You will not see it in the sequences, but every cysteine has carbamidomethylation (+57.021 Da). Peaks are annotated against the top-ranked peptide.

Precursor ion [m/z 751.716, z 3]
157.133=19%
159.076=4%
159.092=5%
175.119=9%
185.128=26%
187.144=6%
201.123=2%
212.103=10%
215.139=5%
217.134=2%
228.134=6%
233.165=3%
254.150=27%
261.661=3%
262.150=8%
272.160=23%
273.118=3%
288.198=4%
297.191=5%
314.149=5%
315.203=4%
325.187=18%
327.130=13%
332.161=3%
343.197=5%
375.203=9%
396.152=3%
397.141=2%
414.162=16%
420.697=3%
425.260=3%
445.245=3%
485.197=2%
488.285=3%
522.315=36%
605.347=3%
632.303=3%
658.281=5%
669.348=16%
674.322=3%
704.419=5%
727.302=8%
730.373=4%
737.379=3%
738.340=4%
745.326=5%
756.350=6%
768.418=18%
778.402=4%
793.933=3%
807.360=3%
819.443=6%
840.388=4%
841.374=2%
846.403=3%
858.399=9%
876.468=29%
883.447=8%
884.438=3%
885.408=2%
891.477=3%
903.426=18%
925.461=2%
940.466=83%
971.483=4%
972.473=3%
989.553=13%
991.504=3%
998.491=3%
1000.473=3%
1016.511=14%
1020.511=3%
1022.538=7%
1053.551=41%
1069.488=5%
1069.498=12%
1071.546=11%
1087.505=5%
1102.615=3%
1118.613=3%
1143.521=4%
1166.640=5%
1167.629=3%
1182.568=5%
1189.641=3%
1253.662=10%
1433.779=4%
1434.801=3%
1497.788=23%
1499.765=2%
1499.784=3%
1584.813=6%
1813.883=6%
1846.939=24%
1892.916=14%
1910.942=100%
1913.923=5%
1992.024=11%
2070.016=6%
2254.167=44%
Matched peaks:
175.119: y1 +R
425.260: y3 +HL
522.315: y4 +P
261.661: y4^2+
669.348: y5 +M(+15.99)
768.418: y6 +V
883.447: y7 +D
940.466: y8 +G
1053.551: y9 +L
1166.640: y10 +L
1253.662: y11 +S
1497.788: y13 +PF
1813.883: y16 +NDS
1910.942: y17 +P
185.128: b2 +LA
272.160: b3 +S
343.197: b4 +A
756.350: b8
1000.473: b10 +PF
1087.505: b11 +S
605.347: y5-CH4SO
704.419: y6-CH4SO
819.443: y7-CH4SO
876.468: y8-CH4SO
989.553: y9-CH4SO
1846.939: y17-CH4SO
1892.916: y17-H2O
254.150: b3-H2O
325.187: b4-H2O
738.340: b8-H2O
1069.498: b11-H2O
1182.568: b12-H2O
157.133: a2
315.203: a4
972.473: a10
159.076: int(AS)
201.123: int(SL)
212.103: int(PN)
314.149: int(SPF-H2O)
327.130: int(PND)
332.161: int(SPF)
414.162: int(PNDS)
445.245: int(PFSL)
658.281: int(PNDSPF)
Candidate peptides:
  LASAPNDSPFSLLGDVM(+15.99)PHLR: 0.99
Modifications: oxidation on M17; Molecular formula: C99H157N27O31S; Calculated mass: 2252.1260 Da; Explained intensity: 69%; Bond coverage: 15 of 20

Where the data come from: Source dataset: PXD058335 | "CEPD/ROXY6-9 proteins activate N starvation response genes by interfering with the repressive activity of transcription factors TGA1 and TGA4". The sample is from Arabidopsis thaliana. The peptides result from digestion with trypsin. Acquisition was done on Q Exactive HF. Fragments with a clear isotope pattern were recalculated as singly charged ions.